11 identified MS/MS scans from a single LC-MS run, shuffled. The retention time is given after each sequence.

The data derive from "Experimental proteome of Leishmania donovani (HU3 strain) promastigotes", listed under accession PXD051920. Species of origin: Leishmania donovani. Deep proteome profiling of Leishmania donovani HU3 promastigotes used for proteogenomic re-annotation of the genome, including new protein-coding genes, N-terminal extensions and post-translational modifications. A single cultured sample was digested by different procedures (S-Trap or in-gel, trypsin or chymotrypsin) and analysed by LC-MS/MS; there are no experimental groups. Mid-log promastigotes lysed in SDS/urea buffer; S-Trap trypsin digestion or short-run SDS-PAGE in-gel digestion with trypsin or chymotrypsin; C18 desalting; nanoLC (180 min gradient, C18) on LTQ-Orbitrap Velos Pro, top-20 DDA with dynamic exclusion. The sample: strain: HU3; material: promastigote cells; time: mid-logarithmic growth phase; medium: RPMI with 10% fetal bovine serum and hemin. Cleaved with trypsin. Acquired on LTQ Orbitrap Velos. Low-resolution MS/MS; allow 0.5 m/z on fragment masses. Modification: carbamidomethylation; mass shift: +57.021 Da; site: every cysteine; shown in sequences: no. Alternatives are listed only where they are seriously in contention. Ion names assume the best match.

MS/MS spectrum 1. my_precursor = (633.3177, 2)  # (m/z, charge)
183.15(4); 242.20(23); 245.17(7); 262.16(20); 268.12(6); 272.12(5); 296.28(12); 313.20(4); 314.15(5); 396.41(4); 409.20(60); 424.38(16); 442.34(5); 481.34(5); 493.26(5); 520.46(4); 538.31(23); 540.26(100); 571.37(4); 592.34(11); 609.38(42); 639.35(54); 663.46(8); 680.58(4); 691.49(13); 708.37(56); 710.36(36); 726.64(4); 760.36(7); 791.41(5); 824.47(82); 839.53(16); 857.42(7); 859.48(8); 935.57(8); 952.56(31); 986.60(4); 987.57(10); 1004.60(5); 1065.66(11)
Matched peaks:
262.16 → y2
409.20 → y3
540.26 → y4
639.35 → y5
710.36 → y6
824.47 → y7
952.56 → y8
1065.66 → y9
314.15 → b3
442.34 → b4
857.42 → b8
1004.60 → b9
245.17 → y2-NH3
183.15 → b2-H2O
296.28 → b3-H2O
424.38 → b4-H2O
538.31 → b5-H2O
609.38 → b6-H2O
708.37 → b7-H2O
839.53 → b8-H2O
986.60 → b9-H2O
987.57 → b9-NH3
Sequence: EALQNAVMFDK
Confidence: 0.99
tR = 107.1 min

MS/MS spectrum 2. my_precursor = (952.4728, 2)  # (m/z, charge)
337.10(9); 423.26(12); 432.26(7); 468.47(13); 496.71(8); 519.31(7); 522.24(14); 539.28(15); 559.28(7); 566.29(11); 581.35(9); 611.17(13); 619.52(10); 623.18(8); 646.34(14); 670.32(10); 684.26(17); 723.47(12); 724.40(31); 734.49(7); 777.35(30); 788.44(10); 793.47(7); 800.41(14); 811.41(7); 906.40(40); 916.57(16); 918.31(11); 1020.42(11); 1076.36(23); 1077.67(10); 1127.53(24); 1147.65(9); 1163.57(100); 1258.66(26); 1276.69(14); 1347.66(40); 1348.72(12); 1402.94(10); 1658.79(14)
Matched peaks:
559.28 → y5
646.34 → y6
777.35 → y7
906.40 → y8
1163.57 → y11
1276.69 → y12
1347.66 → y13
1127.53 → b13
1658.79 → b18
539.28 → b7-H2O
611.17 → b8-NH3
723.47 → b9-H2O
811.41 → b10-NH3
800.41 → a10
1258.66 → b14 or y12-H2O
1348.72 → y13 13C
Sequence: ASNAGGVAISGLEMSQNAAR
Confidence: 0.99
tR = 114.9 min

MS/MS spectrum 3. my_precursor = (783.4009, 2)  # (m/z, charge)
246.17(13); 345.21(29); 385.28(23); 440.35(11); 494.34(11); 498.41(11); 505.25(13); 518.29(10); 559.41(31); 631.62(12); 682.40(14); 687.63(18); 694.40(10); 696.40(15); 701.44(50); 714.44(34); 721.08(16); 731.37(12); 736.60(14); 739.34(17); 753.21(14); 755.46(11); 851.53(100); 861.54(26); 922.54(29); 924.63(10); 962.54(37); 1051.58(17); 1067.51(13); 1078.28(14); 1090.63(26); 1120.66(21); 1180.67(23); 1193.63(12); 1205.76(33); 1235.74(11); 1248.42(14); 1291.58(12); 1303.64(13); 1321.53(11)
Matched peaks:
246.17 → y2
345.21 → y3
559.41 → y5
701.44 → y7
861.54 → y8
962.54 → y9
1090.63 → y10
1205.76 → y11
440.35 → y4-H2O
1303.64 → b13-NH3
1193.63 → a12
Sequence: AAAFDQTCAATIVAR
Confidence: 0.99
tR = 102.2 min

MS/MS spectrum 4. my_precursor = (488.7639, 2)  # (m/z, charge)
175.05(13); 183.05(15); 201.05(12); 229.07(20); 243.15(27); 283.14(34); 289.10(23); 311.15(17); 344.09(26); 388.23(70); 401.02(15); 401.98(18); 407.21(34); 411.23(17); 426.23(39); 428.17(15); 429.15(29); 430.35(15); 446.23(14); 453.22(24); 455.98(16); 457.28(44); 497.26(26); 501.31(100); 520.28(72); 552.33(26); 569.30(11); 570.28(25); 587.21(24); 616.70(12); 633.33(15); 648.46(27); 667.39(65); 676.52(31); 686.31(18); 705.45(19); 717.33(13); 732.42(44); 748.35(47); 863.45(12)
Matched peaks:
175.05 → y1
407.21 → y3
520.28 → y4
633.33 → y5
748.35 → y6
863.45 → y7
229.07 → b2
344.09 → b3
457.28 → b4
570.28 → b5
552.33 → b5-H2O
201.05 → a2
429.15 → a4
Sequence: IDDIIMTR
Confidence: 0.99
tR = 90.2 min

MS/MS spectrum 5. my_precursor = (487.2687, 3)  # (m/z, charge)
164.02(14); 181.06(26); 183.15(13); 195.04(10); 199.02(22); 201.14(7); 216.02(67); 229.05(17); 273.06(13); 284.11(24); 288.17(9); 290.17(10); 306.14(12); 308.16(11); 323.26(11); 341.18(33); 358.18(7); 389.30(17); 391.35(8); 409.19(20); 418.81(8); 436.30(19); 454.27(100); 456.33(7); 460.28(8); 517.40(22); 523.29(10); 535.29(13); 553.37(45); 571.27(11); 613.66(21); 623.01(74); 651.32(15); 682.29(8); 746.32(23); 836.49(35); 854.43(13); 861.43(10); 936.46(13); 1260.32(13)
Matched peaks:
284.11 → y2
341.18 → y3
454.27 → y4
553.37 → y5
836.49 → y7
418.81 → y7++
623.01 → y11++
216.02 → b2
273.06 → b3
523.29 → b5
323.26 → y3-H2O
436.30 → y4-H2O
535.29 → y5-H2O
460.28 → y8-H2O++
199.02 → b2-NH3
358.18 → a4
Sequence: SQGIHTPWVLGHK
Confidence: 0.99
tR = 86.3 min

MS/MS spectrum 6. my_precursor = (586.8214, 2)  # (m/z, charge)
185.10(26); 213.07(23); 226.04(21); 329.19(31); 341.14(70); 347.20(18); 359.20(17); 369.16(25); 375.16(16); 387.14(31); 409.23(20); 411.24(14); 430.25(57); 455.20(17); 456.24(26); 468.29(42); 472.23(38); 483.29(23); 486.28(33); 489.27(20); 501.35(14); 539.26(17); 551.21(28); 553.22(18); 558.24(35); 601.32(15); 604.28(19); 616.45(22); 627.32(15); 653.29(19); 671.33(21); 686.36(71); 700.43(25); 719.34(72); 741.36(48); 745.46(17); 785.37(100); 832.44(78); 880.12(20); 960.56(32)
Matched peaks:
375.16 → y3
489.27 → y4
604.28 → y5
719.34 → y6
832.44 → y7
960.56 → y8
213.07 → b2
341.14 → b3
551.21 → b5-H2O
185.10 → a2
Sequence: VLQLDDNSIR
Confidence: 0.99
tR = 90.1 min

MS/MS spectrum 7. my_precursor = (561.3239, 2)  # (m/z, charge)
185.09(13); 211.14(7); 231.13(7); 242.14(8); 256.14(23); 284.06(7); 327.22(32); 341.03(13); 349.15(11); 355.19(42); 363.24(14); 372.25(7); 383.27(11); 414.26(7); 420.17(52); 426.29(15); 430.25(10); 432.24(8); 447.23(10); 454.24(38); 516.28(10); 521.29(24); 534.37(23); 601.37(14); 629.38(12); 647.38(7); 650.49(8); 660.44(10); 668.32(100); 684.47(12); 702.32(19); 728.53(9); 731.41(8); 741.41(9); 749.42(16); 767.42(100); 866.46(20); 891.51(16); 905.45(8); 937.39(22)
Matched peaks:
363.24 → y3
420.17 → y4
521.29 → y5
668.32 → y6
767.42 → y7
866.46 → y8
937.39 → y9
185.09 → b2
256.14 → b3
355.19 → b4
454.24 → b5
601.37 → b6
702.32 → b7
650.49 → y6-H2O
749.42 → y7-H2O
684.47 → b7-H2O
741.41 → b8-H2O
327.22 → a4
426.29 → a5
731.41 → a8
Sequence: LAAVVFTGSTR
Confidence: 0.99
tR = 88.8 min

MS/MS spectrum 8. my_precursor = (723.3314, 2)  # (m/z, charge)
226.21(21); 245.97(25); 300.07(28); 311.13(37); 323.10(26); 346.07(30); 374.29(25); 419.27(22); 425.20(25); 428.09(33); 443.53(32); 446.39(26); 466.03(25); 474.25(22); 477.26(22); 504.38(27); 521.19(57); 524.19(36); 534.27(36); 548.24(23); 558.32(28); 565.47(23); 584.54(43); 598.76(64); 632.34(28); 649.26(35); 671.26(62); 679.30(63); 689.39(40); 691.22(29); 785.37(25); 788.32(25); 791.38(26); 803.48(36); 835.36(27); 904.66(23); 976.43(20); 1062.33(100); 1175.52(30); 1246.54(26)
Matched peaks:
419.27 → y3
534.27 → y4
649.26 → y5
791.38 → y7
1062.33 → y10
1175.52 → y11
1246.54 → y12
Sequence: AQALAEAAADDEDR
Confidence: 0.99
tR = 57.9 min

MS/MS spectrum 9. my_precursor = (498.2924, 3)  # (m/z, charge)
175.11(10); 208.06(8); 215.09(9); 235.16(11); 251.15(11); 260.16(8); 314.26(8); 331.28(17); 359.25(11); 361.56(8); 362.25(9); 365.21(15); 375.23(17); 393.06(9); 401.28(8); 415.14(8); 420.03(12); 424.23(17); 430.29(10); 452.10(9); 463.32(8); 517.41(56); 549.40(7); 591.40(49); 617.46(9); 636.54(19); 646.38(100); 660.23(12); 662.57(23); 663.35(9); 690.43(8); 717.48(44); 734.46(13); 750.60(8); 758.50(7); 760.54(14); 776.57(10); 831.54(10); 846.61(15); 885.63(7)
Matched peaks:
260.16 → y2
331.28 → y3
430.29 → y4
517.41 → y5
646.38 → y6
717.48 → y7
359.25 → y7++
831.54 → y8
452.10 → y9++
690.43 → y13++
251.15 → b2
365.21 → b3
591.40 → b5
662.57 → b6
776.57 → b7
424.23 → b8++
617.46 → b12++
314.26 → y3-NH3
885.63 → y9-NH3
758.50 → b7-H2O
415.14 → b8-H2O++
Sequence: LHNIIANAESVALK
Confidence: 0.99
tR = 119.3 min

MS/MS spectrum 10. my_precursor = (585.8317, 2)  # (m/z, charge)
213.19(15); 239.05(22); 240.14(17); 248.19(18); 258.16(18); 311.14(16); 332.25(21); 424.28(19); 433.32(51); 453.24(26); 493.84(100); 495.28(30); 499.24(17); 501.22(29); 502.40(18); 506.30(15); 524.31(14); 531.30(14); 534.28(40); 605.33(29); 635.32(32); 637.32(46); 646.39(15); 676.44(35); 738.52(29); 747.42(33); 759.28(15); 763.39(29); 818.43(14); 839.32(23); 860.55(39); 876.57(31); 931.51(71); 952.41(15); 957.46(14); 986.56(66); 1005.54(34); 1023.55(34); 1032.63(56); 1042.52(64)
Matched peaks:
332.25 → y3
433.32 → y4
534.28 → y5
605.33 → y6
676.44 → y7
747.42 → y8
818.43 → y9
986.56 → y11
493.84 → y11++
424.28 → b5
495.28 → b6
637.32 → b8
738.52 → b9
Sequence: AIPAAAAATTNAK
Confidence: 0.99
tR = 46.3 min

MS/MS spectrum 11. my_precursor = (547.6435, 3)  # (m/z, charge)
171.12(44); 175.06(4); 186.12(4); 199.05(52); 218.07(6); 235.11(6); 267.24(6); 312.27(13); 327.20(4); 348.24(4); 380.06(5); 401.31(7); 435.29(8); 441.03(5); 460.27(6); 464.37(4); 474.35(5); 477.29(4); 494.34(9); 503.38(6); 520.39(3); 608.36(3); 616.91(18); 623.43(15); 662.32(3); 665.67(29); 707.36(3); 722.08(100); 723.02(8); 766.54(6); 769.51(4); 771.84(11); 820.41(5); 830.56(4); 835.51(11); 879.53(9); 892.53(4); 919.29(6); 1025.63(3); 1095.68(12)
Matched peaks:
218.07 → y2
494.34 → y4
623.43 → y5
835.51 → y7
1095.68 → y9
616.91 → y10++
665.67 → y11++
722.08 → y12++
771.84 → y13++
199.05 → b2
312.27 → b3
460.27 → b8++
477.29 → y4-NH3
171.12 → a2
Sequence: VVIPHMELVEYLAK
Confidence: 0.99
tR = 158.1 min